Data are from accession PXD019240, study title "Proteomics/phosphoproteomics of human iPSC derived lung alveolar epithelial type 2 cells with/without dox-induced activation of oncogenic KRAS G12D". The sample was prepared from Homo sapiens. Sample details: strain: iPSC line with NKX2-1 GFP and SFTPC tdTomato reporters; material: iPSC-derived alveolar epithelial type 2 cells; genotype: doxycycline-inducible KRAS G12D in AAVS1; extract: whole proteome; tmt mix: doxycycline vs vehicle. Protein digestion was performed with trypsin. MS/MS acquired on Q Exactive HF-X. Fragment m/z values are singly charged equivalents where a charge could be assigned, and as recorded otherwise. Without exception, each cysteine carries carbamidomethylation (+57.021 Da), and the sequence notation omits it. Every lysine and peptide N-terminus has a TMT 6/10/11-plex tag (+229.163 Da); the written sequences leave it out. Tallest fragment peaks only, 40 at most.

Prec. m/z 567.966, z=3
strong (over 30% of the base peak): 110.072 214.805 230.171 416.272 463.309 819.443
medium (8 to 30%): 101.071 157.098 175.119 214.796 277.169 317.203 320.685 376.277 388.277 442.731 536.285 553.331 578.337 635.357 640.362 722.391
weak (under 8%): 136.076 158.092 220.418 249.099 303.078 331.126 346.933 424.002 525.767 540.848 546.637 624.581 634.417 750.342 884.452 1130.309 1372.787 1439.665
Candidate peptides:
#1 SVHSQDPSGDSK 0.99
Modified residues: only the fixed ones; Theoretical neutral mass: 1700.8735 Da; Precursor neutral mass: 1700.876 Da
Assignments:
immonium H: 110.072
cleaved tag: 230.171
b2: 416.272
y2: 463.309
y6: 819.443
y5: 722.391
y4: 635.357
b3(2+): 277.169
y1: 376.277
b3: 553.331
a2: 388.277
b4(2+): 320.685
b1: 317.203
immonium Q: 101.071
y3: 578.337
b4: 640.362
internal-SQD: 331.126